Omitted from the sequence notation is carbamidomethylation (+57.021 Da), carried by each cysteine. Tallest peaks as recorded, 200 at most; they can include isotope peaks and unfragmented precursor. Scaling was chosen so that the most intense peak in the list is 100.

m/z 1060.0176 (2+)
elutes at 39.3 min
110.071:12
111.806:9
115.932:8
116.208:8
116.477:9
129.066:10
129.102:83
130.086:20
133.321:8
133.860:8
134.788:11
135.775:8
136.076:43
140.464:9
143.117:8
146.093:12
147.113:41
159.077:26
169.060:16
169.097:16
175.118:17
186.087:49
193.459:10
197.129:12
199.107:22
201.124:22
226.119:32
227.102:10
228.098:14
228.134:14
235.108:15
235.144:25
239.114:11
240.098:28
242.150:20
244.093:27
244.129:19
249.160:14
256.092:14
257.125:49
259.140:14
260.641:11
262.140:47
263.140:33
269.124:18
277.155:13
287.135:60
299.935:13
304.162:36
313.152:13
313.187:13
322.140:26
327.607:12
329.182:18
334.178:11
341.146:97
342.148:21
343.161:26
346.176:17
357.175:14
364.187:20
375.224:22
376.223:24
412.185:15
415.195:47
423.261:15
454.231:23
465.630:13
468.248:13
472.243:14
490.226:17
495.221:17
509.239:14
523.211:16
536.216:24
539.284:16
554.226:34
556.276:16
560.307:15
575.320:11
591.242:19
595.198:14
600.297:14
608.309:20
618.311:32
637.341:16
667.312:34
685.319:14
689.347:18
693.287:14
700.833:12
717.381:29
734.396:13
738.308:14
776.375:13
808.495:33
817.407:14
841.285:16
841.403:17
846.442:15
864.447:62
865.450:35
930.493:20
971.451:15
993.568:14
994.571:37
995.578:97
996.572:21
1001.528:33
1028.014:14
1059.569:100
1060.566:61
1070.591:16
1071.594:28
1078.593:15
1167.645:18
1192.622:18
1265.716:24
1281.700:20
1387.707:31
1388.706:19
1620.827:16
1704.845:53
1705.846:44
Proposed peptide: TGQQPENATNTIFVQDIKD
Confidence: secure, 99%
Mods: none | Theoretical neutral mass: 2118.0229 Da | Error: -1.1 ppm | Explained intensity: 28% | Backbone bonds with an ion: 9 of 18 | Organism: Prevotella intermedia
Marked peaks:
- int. PEN, 341.146
- y7, 864.447
- b3, 287.135
- y15, 1704.845
- y2, 262.140
- b4, 415.195
- y15 M+1, 1705.846
- y7 M+1, 865.450
- y5, 618.311
- y6, 717.381
- int. VQD, 343.161
- b2, 159.077
- y3, 375.224
- int. PEN M+1, 342.148
- y2-H2O, 244.129
- b3-H2O, 269.124
- y10, 1192.622
- int. NTI, 329.182
- b5-NH3, 495.221
- int. PENA, 412.185
- y7-H2O, 846.442
- y5-H2O, 600.297
- b7-NH3, 738.308
- a3, 259.140
- int. QDI, 357.175
- y4-H2O, 472.243

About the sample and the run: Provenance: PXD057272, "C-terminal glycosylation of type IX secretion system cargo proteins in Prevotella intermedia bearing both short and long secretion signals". Sample species: Prevotella intermedia ATCC 25611 = DSM 20706. The sample: strain: ATCC 25611; medium: brain-heart infusion and tryptic soy broth with hemin, vitamin K and cysteine; time: 24 h growth. Protein digestion was performed with trypsin. Run on Orbitrap Fusion Lumos.